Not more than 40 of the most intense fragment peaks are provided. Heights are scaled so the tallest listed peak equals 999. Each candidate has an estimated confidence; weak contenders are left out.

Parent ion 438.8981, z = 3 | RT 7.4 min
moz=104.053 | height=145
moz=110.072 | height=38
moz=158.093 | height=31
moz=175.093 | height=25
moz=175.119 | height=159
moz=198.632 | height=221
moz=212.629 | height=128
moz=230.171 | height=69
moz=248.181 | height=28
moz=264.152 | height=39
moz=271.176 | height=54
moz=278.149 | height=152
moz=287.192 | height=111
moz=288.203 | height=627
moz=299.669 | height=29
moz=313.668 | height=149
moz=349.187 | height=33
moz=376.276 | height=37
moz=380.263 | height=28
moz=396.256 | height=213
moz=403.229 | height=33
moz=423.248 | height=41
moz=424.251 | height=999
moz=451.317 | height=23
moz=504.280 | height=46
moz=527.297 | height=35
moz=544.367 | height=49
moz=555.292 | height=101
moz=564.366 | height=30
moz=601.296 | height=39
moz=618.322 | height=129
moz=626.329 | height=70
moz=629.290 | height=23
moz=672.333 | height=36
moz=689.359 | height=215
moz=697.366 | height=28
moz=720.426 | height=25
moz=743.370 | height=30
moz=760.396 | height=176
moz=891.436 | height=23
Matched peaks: 104.053: imm. M, 110.072: imm. H, 158.093: y_1-NH3, 175.119: y_1, 212.629: b_2^2+, 230.171: intact tag, 271.176: y_2-NH3, 278.149: b_3^2+, 287.192: b_1, 288.203: y_2, 313.668: b_4^2+, 349.187: b_5^2+, 396.256: a_2, 403.229: y_3, 424.251: b_2, 504.280: y_4, 527.297: a_3, 555.292: b_3, 601.296: y_5-NH3, 618.322: y_5, 626.329: b_4, 672.333: y_6-NH3, 689.359: y_6, 697.366: b_5, 743.370: y_7-NH3, 760.396: y_7, 891.436: y_8
Peptide: (tmt)-GHMAANTDIR (0.99)
Mods: a TMT 6/10/11-plex tag on the N-terminus | Formula: C51[13C]4H92N17[15N]O17S | Calculated monoisotopic mass: 1313.6713 Da | Precursor mass error: +0.9 ppm | Explained intensity: 87% | Organism: Chlamydomonas reinhardtii | Order not shown by the fragments: none

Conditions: Material from Chlamydomonas reinhardtii was analysed. Experimental condition: material: extracellular vesicles from culture medium. For digestion, trypsin was used. The fragmentation method was HCD, and the measurements were made on Orbitrap Fusion.